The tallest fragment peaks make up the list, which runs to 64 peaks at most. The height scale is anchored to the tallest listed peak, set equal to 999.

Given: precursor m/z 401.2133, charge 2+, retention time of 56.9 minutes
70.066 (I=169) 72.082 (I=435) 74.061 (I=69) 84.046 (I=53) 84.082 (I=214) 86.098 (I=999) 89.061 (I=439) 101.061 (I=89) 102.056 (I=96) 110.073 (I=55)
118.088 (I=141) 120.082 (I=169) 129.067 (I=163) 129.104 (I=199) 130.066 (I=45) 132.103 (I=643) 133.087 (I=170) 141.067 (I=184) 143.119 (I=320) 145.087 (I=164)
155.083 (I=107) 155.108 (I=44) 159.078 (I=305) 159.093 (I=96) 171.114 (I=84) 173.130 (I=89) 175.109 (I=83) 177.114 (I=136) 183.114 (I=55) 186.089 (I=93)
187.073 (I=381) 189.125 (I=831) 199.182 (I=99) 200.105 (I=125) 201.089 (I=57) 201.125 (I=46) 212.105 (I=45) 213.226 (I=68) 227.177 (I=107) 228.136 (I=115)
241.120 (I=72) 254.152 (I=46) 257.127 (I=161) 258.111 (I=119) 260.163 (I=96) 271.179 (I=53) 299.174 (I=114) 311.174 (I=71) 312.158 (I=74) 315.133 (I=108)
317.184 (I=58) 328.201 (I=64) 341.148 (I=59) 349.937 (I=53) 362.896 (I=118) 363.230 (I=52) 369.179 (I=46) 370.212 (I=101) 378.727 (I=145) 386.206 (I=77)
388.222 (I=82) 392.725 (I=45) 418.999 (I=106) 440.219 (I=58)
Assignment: GEAGVAGAGL, 0.99
Monoisotopic mass: 800.4028 Da; Explained intensity: 52%; Cleavages seen: 8 of 9; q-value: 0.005; From protein: Taurine up-regulated 1 protein (TUG1, A0A6I8PU40); Residues the ladder does not order: G1-E2
Fragment ions: [(132.103, "y1"), (189.125, "y2"), (260.163, "y3"), (317.184, "y4"), (388.222, "y5"), (187.073, "b2"), (258.111, "b3"), (315.133, "b4"), (171.114, "y2-H2O"), (299.174, "y4-H2O"), (159.078, "a2"), (129.067, "int(AG)"), (186.089, "int(GAG)"), (200.105, "int(AGA)"), (201.089, "int(EA)"), (228.136, "int(AGV)"), (257.127, "int(AGAG)"), (72.082, "Imm-V"), (84.046, "Imm-E-H2O"), (86.098, "Imm-L/I"), (102.056, "Imm-E")]

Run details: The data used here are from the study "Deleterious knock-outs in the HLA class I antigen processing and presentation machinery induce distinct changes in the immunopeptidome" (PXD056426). This sample is of Homo sapiens origin. Sample conditions: strain: HAP1; material: cultured cells; extract: HLA class I immunopeptides (W6/32 immunoprecipitation). No enzymatic digestion preceded the measurement of these peptides. Tandem mass spectra were obtained on Q Exactive HF by means of HCD fragmentation.